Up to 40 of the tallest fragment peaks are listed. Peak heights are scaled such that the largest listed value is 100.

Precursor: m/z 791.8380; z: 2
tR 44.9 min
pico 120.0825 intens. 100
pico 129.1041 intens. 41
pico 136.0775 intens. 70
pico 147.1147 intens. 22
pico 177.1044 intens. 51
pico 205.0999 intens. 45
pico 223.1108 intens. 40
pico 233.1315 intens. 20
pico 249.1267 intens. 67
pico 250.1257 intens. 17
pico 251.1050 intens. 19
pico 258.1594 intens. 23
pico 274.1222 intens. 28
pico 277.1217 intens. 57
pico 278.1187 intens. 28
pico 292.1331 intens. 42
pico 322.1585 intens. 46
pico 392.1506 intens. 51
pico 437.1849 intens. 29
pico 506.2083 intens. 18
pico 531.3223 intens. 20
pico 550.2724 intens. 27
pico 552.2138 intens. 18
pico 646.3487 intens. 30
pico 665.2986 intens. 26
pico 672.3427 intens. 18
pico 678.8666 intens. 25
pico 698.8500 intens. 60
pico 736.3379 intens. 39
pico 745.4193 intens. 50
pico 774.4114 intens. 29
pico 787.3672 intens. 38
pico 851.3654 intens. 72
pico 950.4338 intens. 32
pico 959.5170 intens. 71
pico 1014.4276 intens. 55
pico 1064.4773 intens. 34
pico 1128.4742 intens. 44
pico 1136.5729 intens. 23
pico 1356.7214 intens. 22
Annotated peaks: y(2) at 322.1585 | y(3) at 437.1849 | y(4) at 550.2724 | y(5) at 665.2986 | y(6) at 736.3379 | y(7) at 851.3654 | y(8) at 1014.4276 | y(9) at 1128.4742 | b(2) at 205.0999 | b(3) at 292.1331 | y(2)-CH4SO at 258.1594 | y(6)-CH4SO at 672.3427 | y(7)-CH4SO at 787.3672 | y(8)-CH4SO at 950.4338 | y(9)-CH4SO at 1064.4773 | b(3)-H2O at 274.1222 | b(5)-NH3 at 552.2138 | a(2) at 177.1044 | internal SY-CO at 223.1108 | internal SY at 251.1050 | internal YN at 278.1187 | immonium F at 120.0825 | immonium Y at 136.0775
Putative peptide: GFSYNYDADLDM[Oxidation]R
How sure: 99%
Modified residues: oxidation on M12 | Elemental formula: C68H95N17O25S | Theoretical neutral mass: 1581.6406 Da | Cleavages seen: 10 of 12 | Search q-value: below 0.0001 | Neutral mass: 1581.661 Da | Order not shown by the fragments: G1-F2, M12-R13

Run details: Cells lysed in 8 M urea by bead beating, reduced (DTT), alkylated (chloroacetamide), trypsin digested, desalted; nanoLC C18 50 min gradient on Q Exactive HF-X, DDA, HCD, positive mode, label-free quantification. Sample details: material: bacterial cells; medium: meat simulation medium; time: exponential growth phase. Digestion of the proteins employed trypsin. Precursors were fragmented using HCD; instrument: Q Exactive HF-X.